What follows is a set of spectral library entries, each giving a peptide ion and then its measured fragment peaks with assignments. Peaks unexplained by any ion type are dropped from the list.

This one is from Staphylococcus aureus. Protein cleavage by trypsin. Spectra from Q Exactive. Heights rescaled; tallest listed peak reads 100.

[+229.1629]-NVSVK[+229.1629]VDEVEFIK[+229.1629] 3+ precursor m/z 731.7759
[120.081,9] <immonium F>; [230.170,81] <cleaved tag>; [316.218,6] <a1+>; [344.213,31] <b1+>;
[376.276,51] <y1+>; [415.287,10] <a2+>; [443.282,17] <b2+>; [489.360,20] <y2+>;
[530.314,12] <b3+>; [629.388,9] <b4+>; [636.428,27] <y3+>; [832.511,8] <y10++>;
[864.538,16] <y5+>; [975.569,8] <y6-H2O+>; [986.641,25] <b5+>; [993.582,29] <y6+>;
[1057.715,5] <a6+>; [1085.710,13] <b6+>; [1108.609,17] <y7+>; [1200.736,100] <b7+>;
[1207.677,9] <y8+>; [1329.777,46] <b8+>; [1428.847,21] <b9+>; [1557.889,50] <b10+>;
[1564.935,8] <y9+>; [1704.956,32] <b11+>; [1751.035,19] <y11+>; [1818.041,14] <b12+>;
[1850.102,11] <y12+>
Probability: 99%

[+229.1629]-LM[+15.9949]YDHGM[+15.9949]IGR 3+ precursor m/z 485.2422
[110.071,100] <immonium H>; [112.087,6] <immonium R-NH3>; [136.076,17] <immonium Y>; [158.092,9] <y1-NH3+>;
[175.119,13] <y1+>; [215.114,7] <y2-NH3+>; [230.170,23] <cleaved tag>; [232.140,22] <y2+>;
[315.259,11] <a1+>; [328.198,4] <y3-NH3+>; [343.254,20] <b1+>; [345.224,12] <y3+>;
[426.291,14] <b2-CH4SO+>; [428.261,19] <y4-CH4SO+>; [490.289,11] <b2+>; [549.281,15] <y5+>;
[589.354,9] <b3-CH4SO+>; [622.341,35] <y6-CH4SO+>; [625.356,3] <a3+>; [653.352,3] <b3+>;
[686.340,8] <y6+>; [704.381,66] <b4-CH4SO+>; [737.368,5] <y7-CH4SO+>; [768.379,13] <b4+>;
[841.440,14] <b5-CH4SO+>; [877.443,11] <a5+>; [898.462,11] <b6-CH4SO+>; [905.438,7] <b5+>;
[962.462,6] <b6+>; [1045.498,3] <b7-CH4SO+>
Probability: 99%

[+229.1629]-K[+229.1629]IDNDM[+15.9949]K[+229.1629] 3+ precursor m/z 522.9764
[230.170,87] <cleaved tag>; [376.276,32] <y1+>; [459.313,46] <y2-CH4SO+>; [559.433,15] <a1+>;
[587.428,19] <b1+>; [672.516,17] <a2+>; [700.512,8] <b2+>; [752.381,6] <y4+>;
[787.546,4] <a3+>; [803.409,12] <y5-CH4SO+>; [815.539,100] <b3+>; [901.588,18] <a4+>;
[916.494,11] <y6-CH4SO+>; [929.588,9] <b4+>; [1016.615,53] <a5+>; [1044.609,69] <b5+>;
[1127.646,6] <b6-CH4SO+>
Probability: 99%

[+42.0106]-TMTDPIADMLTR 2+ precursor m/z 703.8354
[104.053,15] <immonium M>; [116.071,17] <a1+>; [158.092,7] <y1-NH3+>; [175.119,33] <y1+>;
[247.111,27] <a2+>; [257.095,40] <b2-H2O+>; [259.140,7] <y2-NH3+>; [276.167,6] <y2+>;
[397.208,13] <int(DPIA)>; [520.291,50] <y4+>; [635.317,13] <y5+>; [706.354,42] <y6+>;
[819.438,17] <y7+>; [916.492,100] <y8+>; [1031.518,6] <y9+>; [1132.566,14] <y10+>
Probability: 99%